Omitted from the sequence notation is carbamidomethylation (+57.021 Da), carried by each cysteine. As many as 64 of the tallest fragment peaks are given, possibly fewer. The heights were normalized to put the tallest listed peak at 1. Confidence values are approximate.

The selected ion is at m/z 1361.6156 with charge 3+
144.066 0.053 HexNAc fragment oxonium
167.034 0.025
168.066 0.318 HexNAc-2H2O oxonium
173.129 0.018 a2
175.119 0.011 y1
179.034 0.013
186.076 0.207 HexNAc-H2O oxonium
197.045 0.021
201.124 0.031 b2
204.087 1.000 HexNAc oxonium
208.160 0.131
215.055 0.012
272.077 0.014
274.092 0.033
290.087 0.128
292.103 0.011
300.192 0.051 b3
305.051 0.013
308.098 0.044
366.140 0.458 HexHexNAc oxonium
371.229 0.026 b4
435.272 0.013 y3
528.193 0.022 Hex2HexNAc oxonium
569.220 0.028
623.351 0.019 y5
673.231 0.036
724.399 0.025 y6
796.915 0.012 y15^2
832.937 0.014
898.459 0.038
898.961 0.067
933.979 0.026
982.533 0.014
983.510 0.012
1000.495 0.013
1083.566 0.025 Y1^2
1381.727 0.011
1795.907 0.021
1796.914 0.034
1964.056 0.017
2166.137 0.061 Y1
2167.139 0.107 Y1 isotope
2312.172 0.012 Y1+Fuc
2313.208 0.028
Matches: {"TVVAPSTEGGLNLTSTFLR carrying about 2118 Da of N-glycan of unsettled composition, taking the precursor as the M+2 isotope peak": "90%"}

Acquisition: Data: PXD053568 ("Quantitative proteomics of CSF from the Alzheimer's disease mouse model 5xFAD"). The sample material stems from Mus musculus. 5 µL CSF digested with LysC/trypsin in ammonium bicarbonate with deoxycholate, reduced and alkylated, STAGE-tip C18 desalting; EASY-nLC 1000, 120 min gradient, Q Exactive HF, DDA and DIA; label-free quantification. Recorded for this sample: material: cerebrospinal fluid. Digestion enzyme: trypsin. Instrument: Q Exactive HF (fragmentation by HCD).